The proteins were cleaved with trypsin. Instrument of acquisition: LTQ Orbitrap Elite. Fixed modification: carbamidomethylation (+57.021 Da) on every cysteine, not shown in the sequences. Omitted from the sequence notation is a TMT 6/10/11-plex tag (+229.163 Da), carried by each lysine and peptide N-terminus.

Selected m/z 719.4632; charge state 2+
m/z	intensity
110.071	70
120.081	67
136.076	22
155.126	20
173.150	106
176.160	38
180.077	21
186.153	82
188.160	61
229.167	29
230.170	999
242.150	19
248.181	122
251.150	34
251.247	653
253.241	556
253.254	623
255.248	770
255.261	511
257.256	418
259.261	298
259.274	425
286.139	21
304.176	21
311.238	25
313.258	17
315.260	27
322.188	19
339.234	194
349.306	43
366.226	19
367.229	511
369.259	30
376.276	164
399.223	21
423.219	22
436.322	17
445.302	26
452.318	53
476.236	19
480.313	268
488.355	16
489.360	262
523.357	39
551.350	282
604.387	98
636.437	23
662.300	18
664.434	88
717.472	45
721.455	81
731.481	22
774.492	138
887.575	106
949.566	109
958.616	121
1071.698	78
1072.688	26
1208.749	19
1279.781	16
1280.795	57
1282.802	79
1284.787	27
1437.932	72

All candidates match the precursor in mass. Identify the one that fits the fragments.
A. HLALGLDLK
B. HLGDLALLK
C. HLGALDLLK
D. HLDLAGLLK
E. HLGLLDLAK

Pick A, HLALGLDLK.

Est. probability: 99%
Annotated peaks:
110.071 → Imm-H
230.170 → cleaved tag
242.150 → internal-ALG
286.139 → internal-GLD
339.234 → a1
367.229 → b1
376.276 → y1
399.223 → internal-LGLD
452.318 → a2
480.313 → b2
489.360 → y2
523.357 → a3
551.350 → b3
604.387 → y3
636.437 → a4
664.434 → b4
717.472 → y4
721.455 → b5
774.492 → y5
887.575 → y6
949.566 → b7
958.616 → y7
1071.698 → y8